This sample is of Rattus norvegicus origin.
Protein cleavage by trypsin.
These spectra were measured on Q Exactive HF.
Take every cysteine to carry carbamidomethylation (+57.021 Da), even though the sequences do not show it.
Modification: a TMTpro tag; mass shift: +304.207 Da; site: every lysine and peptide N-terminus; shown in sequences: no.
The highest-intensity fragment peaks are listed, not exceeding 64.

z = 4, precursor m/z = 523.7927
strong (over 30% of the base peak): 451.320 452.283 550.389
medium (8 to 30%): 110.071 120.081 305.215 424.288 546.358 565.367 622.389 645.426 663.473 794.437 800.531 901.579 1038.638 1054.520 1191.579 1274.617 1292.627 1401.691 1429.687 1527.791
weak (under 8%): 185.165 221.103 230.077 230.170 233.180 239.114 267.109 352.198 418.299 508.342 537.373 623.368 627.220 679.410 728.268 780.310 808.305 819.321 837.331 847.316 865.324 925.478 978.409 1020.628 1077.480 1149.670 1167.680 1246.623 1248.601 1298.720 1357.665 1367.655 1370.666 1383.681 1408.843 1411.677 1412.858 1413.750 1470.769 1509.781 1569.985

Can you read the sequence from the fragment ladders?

For precursor m/z 523.7927 and charge 4+: neutral mass 2091.142 Da.

y ladder, starting at 19.018 for water plus a proton, read from the C-terminus:
y1 451.320: +432.302 = K(+304.21)
y2 550.389: +99.069 = V
y3 663.473: +113.084 = L/I
y4 800.531: +137.058 = H
y5 901.579: +101.048 = T
y6 1038.638: +137.059 = H
y7 1167.680: +129.042 = E
y8 1298.720: +131.040 = M
y9 1413.750: +115.030 = D
y10 1470.769: +57.019 = G
y11 1527.791: +57.022 = G
From the last y ion to the whole peptide (MH+): 564.36 = a gap (could be F + L/I, after taking off the terminal +304.21, in either order)

The b series goes from the N-terminus, and its starting value is a proton (1.007):
b1 452.283: +451.276 = F with the terminal +304.21
b2 565.367: +113.084 = L/I
b3 622.389: +57.022 = G
b4 679.410: +57.021 = G
b5 794.437: +115.027 = D
b6 925.478: +131.041 = M
b7 1054.520: +129.042 = E
b8 1191.579: +137.059 = H
b9 1292.627: +101.048 = T
b10 1429.687: +137.060 = H
(MH+ - H2O) less the final b ion: 644.45 = residues left unassigned

Assigned peptide FLGGDMEHTHLVK, theoretical mass 2091.143 Da. Note that the steps do not separate L from I.

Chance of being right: 99%
Assigned peaks: imm H (110.07); imm F (120.08); int(HT-H2O) (221.10); int(GGD) (230.08); int(HT) (239.11); int(EH) (267.11); tag ion (305.22); int(THL) (352.20); a1 (424.29); y1 (451.32); b1 (452.28); a2 (537.37); y2 (550.39); b2 (565.37); b3 (622.39); y3 (663.47); b4 (679.41); b5 (794.44); y4 (800.53); y5 (901.58); b6 (925.48); y6-H2O (1020.63); y6 (1038.64); b7 (1054.52); y7-H2O (1149.67); y7 (1167.68); b8 (1191.58); b9-H2O (1274.62); b9 (1292.63); y8 (1298.72); a10 (1401.69); b10-H2O (1411.68); y9 (1413.75); b10 (1429.69); y10 (1470.77); y11-H2O (1509.78); y11 (1527.79)